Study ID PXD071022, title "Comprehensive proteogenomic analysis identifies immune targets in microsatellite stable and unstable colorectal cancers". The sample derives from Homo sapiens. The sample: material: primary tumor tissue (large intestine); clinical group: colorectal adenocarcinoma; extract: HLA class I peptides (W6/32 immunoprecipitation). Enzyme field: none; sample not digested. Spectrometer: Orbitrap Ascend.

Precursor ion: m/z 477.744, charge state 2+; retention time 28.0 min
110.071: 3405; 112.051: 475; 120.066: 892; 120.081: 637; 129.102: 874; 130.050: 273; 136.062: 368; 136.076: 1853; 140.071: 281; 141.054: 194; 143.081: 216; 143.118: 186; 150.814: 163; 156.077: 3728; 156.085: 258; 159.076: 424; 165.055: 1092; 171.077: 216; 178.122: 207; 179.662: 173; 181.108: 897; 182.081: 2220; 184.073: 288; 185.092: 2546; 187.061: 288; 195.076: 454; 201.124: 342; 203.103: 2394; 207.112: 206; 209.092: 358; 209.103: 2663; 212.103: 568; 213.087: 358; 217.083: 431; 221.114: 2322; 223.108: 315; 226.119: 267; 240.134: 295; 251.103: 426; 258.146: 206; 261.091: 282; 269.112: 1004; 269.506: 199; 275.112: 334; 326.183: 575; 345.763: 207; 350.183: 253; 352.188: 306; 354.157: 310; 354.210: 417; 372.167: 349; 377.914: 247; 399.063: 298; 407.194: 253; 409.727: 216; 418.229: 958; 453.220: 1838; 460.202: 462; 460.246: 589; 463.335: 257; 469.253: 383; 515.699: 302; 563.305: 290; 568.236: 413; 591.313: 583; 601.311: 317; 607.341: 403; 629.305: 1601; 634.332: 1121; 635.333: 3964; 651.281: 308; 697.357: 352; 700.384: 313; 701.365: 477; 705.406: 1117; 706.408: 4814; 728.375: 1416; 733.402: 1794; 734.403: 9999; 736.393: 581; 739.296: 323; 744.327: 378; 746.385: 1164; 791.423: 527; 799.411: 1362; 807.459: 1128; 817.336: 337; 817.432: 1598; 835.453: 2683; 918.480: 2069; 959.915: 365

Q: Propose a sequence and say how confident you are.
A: HAYSGIVAH, probability 0.99

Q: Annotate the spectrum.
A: y1 (156.077); y3 (326.183); y7 (746.385); b2 (209.103); b3 (372.167); b6 (629.305); b7 (728.375); b8 (799.411); b3-H2O (354.157); a2 (181.108); a6 (601.311); SGI-H2O internal (240.134); SGI internal (258.146); imm H (110.071); imm Y (136.076)